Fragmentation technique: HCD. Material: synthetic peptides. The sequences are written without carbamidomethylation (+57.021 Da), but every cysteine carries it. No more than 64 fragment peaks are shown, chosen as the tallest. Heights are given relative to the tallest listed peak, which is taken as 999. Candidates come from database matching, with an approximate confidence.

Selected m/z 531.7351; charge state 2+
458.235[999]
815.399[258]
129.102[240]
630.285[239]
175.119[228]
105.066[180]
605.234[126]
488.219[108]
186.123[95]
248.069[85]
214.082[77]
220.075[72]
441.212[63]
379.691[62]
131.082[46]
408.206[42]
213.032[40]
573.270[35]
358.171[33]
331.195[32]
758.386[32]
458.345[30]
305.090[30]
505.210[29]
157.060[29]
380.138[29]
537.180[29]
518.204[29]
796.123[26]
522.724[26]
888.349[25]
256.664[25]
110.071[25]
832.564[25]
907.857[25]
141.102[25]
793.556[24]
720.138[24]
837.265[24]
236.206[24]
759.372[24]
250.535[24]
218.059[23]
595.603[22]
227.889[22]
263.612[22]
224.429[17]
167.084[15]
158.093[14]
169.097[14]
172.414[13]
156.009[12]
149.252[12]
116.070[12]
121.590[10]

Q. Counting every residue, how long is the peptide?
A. A total of 10 residues.

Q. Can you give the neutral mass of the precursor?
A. 1061.456 Da; that is (m/z − 1.00728) times 2.

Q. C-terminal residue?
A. Residue: arginine (R).

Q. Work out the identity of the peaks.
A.
  175.119 y(1)
  458.235 y(4)
  573.270 y(5)
  630.285 y(6)
  758.386 y(7)
  379.691 y(7)++
  815.399 y(8)
  408.206 y(8)++
  488.219 y(9)++
  248.069 b(2)
  305.090 b(3)
  605.234 b(6)
  888.349 b(9)
  158.093 y(1)-NH3
  441.212 y(4)-NH3
  220.075 a(2)
  522.724 precursor-H2O++
  141.102 PA-CO internal
  169.097 PA internal
  186.123 GK internal
  218.059 CG internal
  358.171 GKGD internal

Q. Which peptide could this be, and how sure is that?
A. SCGKGDPADR (confidence 99%)

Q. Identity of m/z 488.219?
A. The peak at m/z 488.219 comes from y(9)++, that is, the last 9 residues (CGKGDPADR), charge 2+.

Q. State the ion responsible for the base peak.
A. For m/z 458.235, the assignment is y(4): the last 4 residues (PADR), charge 1+.